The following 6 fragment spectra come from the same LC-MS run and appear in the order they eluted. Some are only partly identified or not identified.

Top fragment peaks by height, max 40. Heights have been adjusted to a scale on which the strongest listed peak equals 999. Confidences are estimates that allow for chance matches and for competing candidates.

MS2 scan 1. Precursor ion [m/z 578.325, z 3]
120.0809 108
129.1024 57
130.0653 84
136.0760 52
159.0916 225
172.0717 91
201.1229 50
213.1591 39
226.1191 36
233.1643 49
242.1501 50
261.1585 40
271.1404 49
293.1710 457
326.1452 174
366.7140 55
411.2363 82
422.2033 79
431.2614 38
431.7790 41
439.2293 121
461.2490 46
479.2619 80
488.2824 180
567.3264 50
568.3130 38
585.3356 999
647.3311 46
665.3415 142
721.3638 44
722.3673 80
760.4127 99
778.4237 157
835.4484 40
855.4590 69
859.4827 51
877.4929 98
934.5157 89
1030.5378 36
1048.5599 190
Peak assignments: y6 at 585.3356; y6^2+ at 293.1710; W immonium at 159.0916; b9 at 1048.5599; y5 at 488.2824; PGGN internal at 326.1452; b6 at 778.4237; b5 at 665.3415; PGGNI internal at 439.2293; b6-18 at 760.4127; b7 at 877.4929; GN internal at 172.0717; b8 at 934.5157; b4 at 479.2619; y1-18 at 129.1024; b7-18 at 859.4827; a2 at 201.1229; VGN internal at 271.1404; b4-18 at 461.2490; b5-18 at 647.3311; VL internal at 213.1591; y4 at 431.2614; y6-17 at 568.3130; b9-18 at 1030.5378
Match: EVLHWLVGNVPGGNIK as its M+1 isotope 99%
Residues whose order the peaks leave open: E1-H4, G13-K16

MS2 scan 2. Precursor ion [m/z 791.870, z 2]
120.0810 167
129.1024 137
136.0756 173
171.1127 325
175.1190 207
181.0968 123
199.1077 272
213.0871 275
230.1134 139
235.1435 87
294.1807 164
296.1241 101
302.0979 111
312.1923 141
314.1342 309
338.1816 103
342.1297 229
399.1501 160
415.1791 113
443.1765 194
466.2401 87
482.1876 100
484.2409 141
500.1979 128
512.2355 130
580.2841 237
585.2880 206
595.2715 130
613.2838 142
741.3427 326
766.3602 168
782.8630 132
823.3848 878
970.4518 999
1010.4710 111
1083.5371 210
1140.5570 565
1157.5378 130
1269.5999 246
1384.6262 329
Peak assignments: y7 at 970.4518; y6 at 823.3848; y9 at 1140.5570; y11 at 1384.6262; y12^2+ at 741.3427; a2 at 171.1127; b3 at 314.1342; PD internal at 213.0871; b2 at 199.1077; y10 at 1269.5999; y4 at 580.2841; PDE internal at 342.1297; y8 at 1083.5371; y1 at 175.1190; a6 at 585.2880; b4 at 443.1765; Y immonium at 136.0756; y5 at 766.3602; F immonium at 120.0810; PDEG internal at 399.1501; b6 at 613.2838; parent-18^2+ at 782.8630; b6-18 at 595.2715; PDEGL internal at 512.2355; b5 at 500.1979; b2-18 at 181.0968; a4 at 415.1791; DEG internal at 302.0979; y2 at 338.1816; b3-18 at 296.1241; b5-18 at 482.1876; y3 at 466.2401
Match: TPDEGLFGWNQYR 99%
Cleavage: one end was not made by the enzyme
Residues whose order the peaks leave open: none

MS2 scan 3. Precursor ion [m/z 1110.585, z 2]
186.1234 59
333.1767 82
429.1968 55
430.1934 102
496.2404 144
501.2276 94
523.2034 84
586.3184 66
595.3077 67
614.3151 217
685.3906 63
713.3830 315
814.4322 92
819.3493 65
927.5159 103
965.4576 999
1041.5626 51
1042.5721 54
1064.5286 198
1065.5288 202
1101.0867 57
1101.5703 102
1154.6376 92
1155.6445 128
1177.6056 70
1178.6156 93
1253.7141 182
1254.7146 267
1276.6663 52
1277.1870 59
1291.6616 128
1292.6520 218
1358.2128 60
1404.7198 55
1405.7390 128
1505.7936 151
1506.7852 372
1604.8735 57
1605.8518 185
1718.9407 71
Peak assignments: y9 at 965.4576; y14 13C at 1506.7852; b7 at 713.3830; b12 13C at 1254.7146; b6 at 614.3151; y10 13C at 1065.5288; y10 at 1064.5286; b16-18 at 1605.8518; b12 at 1253.7141; y14 at 1505.7936; y4 at 496.2404; y12 at 1291.6616; b11 13C at 1155.6445; b9 at 927.5159; b4 at 430.1934; b5 at 501.2276; y11 13C at 1178.6156; b11 at 1154.6376; b8 at 814.4322; y3 at 333.1767; y11 at 1177.6056; y5 at 595.3077; a6 at 586.3184; a7 at 685.3906; b2 at 186.1234; y15 at 1604.8735; y13 at 1404.7198; EDAL internal at 429.1968; b10 13C at 1042.5721; b10 at 1041.5626
Match: GKEDALVTLNLVPGSEVYGEK as its M+2 isotope 99%
Residues whose order the peaks leave open: G1-K2, E3-D4, P13-E16, G19-K21

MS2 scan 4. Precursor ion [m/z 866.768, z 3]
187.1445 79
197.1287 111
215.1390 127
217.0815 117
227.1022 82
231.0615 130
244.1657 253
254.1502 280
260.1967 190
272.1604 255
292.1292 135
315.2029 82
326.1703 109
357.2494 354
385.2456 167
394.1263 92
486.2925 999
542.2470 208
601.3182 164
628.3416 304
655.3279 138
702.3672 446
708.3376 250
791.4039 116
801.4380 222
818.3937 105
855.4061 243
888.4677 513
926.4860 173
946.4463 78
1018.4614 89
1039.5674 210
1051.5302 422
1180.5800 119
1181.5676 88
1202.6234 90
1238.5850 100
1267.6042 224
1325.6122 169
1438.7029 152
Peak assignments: y4 at 486.2925; y8 at 888.4677; y6 at 702.3672; y9 at 1051.5302; a4 at 357.2494; b3-18 at 254.1502; b3 at 272.1604; a3 at 244.1657; y11 at 1267.6042; y7 at 801.4380; b10 at 1039.5674; PVETD internal at 542.2470; y2 at 260.1967; b9 at 926.4860; b4 at 385.2456; y5 at 601.3182; PVETDL internal at 655.3279; YQ internal at 292.1292; b2 at 215.1390; y10 at 1180.5800; TD internal at 217.0815; b2-18 at 197.1287; PVE internal at 326.1703; b11 at 1202.6234; PE internal at 227.1022; a2 at 187.1445
Match: ITGLPVETDLYQSEYSVTDPELK as its M+1 isotope 99%
Residues whose order the peaks leave open: I1-T2, P5-D9, P20-E21, L22-K23

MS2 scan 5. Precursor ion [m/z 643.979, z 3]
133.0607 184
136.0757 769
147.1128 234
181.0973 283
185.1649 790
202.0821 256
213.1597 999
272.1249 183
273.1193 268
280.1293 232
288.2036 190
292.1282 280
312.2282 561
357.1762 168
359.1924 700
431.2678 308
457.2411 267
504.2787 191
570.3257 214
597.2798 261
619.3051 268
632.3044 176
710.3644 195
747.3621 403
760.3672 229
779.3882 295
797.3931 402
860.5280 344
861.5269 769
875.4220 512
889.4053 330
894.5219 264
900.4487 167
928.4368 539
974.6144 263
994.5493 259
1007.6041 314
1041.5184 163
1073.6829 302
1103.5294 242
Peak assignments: y3 at 359.1924; b8 at 928.4368; b7 at 797.3931; y7 at 889.4053; b7-18 at 779.3882; b5 at 597.2798; y1 at 147.1128; y6 at 760.3672; b6 at 710.3644; y5 at 632.3044; b9 at 1041.5184
Match: C(pyrocam)SRPIISMLEQC(cam)LPDK 70%; alternatively something else 30%

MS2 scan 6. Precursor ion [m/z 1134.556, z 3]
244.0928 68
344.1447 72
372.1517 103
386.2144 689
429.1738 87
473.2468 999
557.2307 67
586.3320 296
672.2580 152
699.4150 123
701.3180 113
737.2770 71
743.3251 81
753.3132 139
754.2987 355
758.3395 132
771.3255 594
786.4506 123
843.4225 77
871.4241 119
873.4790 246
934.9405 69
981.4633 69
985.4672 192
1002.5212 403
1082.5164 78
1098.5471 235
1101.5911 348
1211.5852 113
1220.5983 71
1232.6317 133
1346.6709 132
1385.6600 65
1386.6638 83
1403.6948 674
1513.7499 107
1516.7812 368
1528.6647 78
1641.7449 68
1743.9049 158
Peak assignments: y4 at 473.2468; y3 at 386.2144; y13 at 1403.6948; b7 at 771.3255; y9 at 1002.5212; y14 at 1516.7812; b7-17 at 754.2987; y10 at 1101.5911; y5 at 586.3320; y8 at 873.4790; y16 at 1743.9049; b6 at 672.2580; b7-18 at 753.3132; y11 at 1232.6317; y12 at 1346.6709; y7 at 786.4506; y6 at 699.4150; b3 at 372.1517; b4 at 429.1738; y13-17 at 1386.6638; b10 at 1082.5164; b9 at 981.4633; b2 at 244.0928; b5 at 557.2307
Match: NEQGQDVPLTEM(ox)EGINILGNMVESSILSPNR as its M+1 isotope 99%
Residues whose order the peaks leave open: N1-E2, P8-L9, E11-I15, N16-I17, P29-R31

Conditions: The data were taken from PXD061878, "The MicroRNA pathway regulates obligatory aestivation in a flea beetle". Taxon: Psylliodes chrysocephalus. Recorded for this sample: material: whole body, adult females (pool of 4). Protein digestion was performed with trypsin. Acquired on Q Exactive with HCD.